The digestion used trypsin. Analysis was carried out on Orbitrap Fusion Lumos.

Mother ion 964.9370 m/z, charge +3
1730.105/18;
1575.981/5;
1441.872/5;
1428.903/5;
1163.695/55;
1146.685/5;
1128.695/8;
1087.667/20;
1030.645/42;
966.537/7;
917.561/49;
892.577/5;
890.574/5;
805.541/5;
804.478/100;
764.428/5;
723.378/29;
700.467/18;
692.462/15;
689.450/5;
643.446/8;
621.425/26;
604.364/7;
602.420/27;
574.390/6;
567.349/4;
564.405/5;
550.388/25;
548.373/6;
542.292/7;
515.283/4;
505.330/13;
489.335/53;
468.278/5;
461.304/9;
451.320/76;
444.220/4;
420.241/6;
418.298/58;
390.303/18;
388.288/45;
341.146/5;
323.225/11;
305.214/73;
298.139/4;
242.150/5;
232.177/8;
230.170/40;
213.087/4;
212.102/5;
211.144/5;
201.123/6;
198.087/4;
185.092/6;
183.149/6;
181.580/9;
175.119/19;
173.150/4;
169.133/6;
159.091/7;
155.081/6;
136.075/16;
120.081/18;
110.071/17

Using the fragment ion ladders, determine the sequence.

The neutral mass of the precursor (m/z 964.9370, 3+) is 2891.789 Da.

y ladder from the C-terminus, baseline water + proton = 19.018:
y1 451.320: +432.302 = K(+304.21)
y2 550.388: +99.068 = V
y3 621.425: +71.037 = A
y4 692.462: +71.037 = A
y5 805.541: +113.079 = L/I
y6 892.577: +87.036 = S
y? 1163.695: +271.118 = maybe D + R; order not shown
Subtracting the last y ion from MH+: 1729.10 = a stretch that the mass alone does not identify

We read the b series from the N-terminus, starting from a proton (1.007):
b1 418.298: +417.291 = L/I with the terminal +304.21
b2 489.335: +71.037 = A
b3 602.420: +113.085 = L/I
b4 689.450: +87.030 = S
b5 804.478: +115.028 = D
b6 917.561: +113.083 = L/I
b7 1030.645: +113.084 = L/I
b8 1087.667: +57.022 = G
b? 1730.105: +642.438 = a stretch that the mass alone does not identify

So far the sequence reads [TMTpro]-LALSDLLG[642.438 Da][271.118 Da]SLAAVK[TMTpro], with masses in place of the unread parts. I and L are not distinguished.

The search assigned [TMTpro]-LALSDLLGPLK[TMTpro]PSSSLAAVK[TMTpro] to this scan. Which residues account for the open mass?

The gap of 642.438 is PLK[TMTpro], calculated 642.439.
The gap of 271.118 is PSS, calculated 271.117.
The peptide's calculated mass is 2891.788 Da.

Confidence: near certain
Fragment annotation: 804.478 b5, 451.320 y1, 305.214 whole tag, 418.298 b1, 1163.695 y9, 489.335 b2, 917.561 b6, 1030.645 b7, 602.420 b3, 621.425 y3, 550.388 y2, 1087.667 b8, 700.467 GPLK[TMTpro] internal, 1730.105 b11, 390.303 a1, 692.462 y4, 643.446 PLK[TMTpro] internal, 185.092 PS internal, 183.149 PL-CO internal, 201.123 LS internal, 155.081 GP internal, 805.541 y5, 689.450 b4, 211.144 PL internal, 242.150 AAV internal, 892.577 y6